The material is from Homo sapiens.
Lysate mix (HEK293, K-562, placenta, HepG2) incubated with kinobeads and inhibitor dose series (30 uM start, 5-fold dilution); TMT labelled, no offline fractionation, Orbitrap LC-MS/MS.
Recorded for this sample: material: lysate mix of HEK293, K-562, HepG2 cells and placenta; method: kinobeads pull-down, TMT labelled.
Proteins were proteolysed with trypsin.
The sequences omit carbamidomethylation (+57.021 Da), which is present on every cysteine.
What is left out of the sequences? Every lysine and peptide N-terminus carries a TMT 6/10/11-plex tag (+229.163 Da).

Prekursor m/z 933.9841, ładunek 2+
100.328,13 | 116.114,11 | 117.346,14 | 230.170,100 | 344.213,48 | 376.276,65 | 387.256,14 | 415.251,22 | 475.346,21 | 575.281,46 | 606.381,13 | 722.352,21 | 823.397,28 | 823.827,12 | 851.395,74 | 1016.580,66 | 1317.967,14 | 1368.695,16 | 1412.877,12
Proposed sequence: NACFEPANQMVK
Est. probability: 99%
Modifications: only the fixed ones | Chemical formula: C75[13C]8H133N19[15N]2O23S2 | Calculated mass: 1865.9534 Da | Explained intensity: 85% | Stretches of unproven order: P6-Q9
Peaks accounted for: intact tag = 230.170, b1 = 344.213, y1 = 376.276, a2 = 387.256, b2 = 415.251, y2 = 475.346, b3 = 575.281, y3 = 606.381, b4 = 722.352, a5 = 823.397, b5 = 851.395, y7 = 1016.580